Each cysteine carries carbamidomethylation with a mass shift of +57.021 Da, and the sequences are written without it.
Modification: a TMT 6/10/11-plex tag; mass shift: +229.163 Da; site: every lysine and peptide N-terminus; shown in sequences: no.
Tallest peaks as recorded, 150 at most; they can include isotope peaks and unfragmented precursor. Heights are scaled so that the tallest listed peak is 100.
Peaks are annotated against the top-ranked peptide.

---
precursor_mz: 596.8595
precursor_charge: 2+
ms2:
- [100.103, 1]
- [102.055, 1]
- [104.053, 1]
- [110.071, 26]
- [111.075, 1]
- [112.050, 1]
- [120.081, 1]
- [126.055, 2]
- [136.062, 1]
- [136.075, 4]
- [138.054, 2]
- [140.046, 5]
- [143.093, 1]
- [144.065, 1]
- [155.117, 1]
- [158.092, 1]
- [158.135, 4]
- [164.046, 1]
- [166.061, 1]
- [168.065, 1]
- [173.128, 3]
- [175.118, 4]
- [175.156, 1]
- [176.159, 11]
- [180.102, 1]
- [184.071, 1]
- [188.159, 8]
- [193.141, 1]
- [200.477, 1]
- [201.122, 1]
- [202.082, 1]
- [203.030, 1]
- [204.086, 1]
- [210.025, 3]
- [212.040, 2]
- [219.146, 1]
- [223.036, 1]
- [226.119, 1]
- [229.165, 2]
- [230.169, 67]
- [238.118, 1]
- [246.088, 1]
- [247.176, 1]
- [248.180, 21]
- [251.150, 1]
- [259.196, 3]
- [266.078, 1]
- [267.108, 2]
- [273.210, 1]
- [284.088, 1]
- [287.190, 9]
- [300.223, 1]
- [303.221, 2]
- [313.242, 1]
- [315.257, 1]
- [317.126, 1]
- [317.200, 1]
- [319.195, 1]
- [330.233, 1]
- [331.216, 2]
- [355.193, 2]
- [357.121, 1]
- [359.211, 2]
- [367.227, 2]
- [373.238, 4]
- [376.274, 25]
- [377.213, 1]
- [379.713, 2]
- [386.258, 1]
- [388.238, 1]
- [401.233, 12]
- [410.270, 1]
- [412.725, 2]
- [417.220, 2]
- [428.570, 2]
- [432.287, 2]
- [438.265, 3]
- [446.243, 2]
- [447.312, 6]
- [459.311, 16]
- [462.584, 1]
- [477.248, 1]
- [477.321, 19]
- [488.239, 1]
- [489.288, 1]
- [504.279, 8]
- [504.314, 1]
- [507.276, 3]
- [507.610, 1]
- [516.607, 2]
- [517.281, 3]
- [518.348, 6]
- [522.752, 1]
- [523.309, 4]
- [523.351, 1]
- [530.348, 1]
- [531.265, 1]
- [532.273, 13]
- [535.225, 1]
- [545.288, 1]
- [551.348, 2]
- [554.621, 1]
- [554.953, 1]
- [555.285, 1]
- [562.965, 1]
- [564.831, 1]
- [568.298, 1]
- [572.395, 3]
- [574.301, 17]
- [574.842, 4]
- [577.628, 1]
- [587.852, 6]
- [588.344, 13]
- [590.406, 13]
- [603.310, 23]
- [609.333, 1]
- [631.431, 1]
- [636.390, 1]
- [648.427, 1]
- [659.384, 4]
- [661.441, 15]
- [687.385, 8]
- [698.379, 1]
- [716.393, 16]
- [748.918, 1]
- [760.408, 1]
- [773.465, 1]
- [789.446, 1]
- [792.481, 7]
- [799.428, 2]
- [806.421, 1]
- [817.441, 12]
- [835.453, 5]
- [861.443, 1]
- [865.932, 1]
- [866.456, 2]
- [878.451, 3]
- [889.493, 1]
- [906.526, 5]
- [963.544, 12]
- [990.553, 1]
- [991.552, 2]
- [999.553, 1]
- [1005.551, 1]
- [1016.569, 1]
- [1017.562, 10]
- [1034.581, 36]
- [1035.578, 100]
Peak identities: 376.274 [y_1 +K]; 477.321 [y_2 +T]; 590.406 [y_3 +L]; 661.441 [y_4 +A]; 792.481 [y_5 +M]; 906.526 [y_6 +N]; 287.190 [b_1 +G]; 401.233 [b_2 +N]; 532.273 [b_3 +M]; 603.310 [b_4 +A]; 716.393 [b_5 +L]; 817.441 [b_6 +T]; 459.311 [y_2-18]; 572.395 [y_3-18]; 889.493 [y_6-17]; 698.379 [b_5-18]; 799.428 [b_6-18]; 259.196 [a_1]; 373.238 [a_2]; 504.279 [a_3]; 789.446 [a_6]; 587.852 [precursor-18^2]; 588.344 [precursor-17^2]; 317.126 [int(NMA)]; 104.053 [imm. M]; 230.169 [cleaved tag]
Best match: GNMALTK, very high, 99%
Chemical formula: C46[13C]8H95N11[15N]2O14S
Monoisotopic mass: 1191.7051 Da
Matched intensity: 41%
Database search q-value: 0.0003
Protein: YDG domain-containing protein (NEMVEDRAFT_v1g137732, A7SYA6)
Taxon: Nematostella vectensis
Observed mass: 1191.704 Da

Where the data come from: Organism: Nematostella vectensis. Sample conditions: material: decellularized mesoglea (extracellular matrix). Digestion: trypsin. Instrument | Q Exactive.